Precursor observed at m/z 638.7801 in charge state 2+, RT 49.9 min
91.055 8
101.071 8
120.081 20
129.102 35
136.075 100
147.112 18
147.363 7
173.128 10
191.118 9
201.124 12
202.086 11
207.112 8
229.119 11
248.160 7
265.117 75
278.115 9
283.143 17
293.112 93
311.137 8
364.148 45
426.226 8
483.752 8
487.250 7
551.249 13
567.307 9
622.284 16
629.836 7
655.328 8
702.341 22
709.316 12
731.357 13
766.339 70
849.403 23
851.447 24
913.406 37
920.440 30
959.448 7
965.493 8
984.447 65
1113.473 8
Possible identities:
* YEAFGSAGM(+15.99)AEK: 99%
Calculated monoisotopic mass: 1275.5442 Da; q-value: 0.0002; Source protein: Fructose-1,6-bisphosphate aldolase (fba, A0A9E4U1K2); Protein positions: 320-331; Precursor neutral mass: 1275.546 Da; Stretches of unproven order: Y1-E2, G8-E11
Fragment ions:
mz,ion
120.081,imm F
129.102,y(1)-H2O
136.075,imm Y
147.112,y(1)
265.117,a(2)
293.112,b(2)
364.148,b(3)
487.250,y(5)-CH4SO
551.249,y(5)
622.284,y(6)
702.341,y(8)-CH4SO
709.316,y(7)
766.339,y(8)
849.403,y(9)-CH4SO
913.406,y(9)
920.440,y(10)-CH4SO
984.447,y(10)

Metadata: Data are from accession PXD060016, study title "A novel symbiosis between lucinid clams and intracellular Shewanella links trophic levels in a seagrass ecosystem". Metaproteomic study of gill tissue from the lucinid clam Loripes orbiculatus collected in intertidal seagrass meadows at two sites, characterising the sulfur-oxidizing symbiont and a novel intracellular Shewanella symbiont. Twenty specimens (10 per site) were analysed. Sample conditions: organism: Loripes orbiculatus with symbionts (Candidatus Thiodiazotropha taylori, Shewanella sp.); material: gill tissue; setting: intertidal seagrass sediment. Cleaved with trypsin. Acquisition details: instrument Q Exactive HF, fragmentation HCD.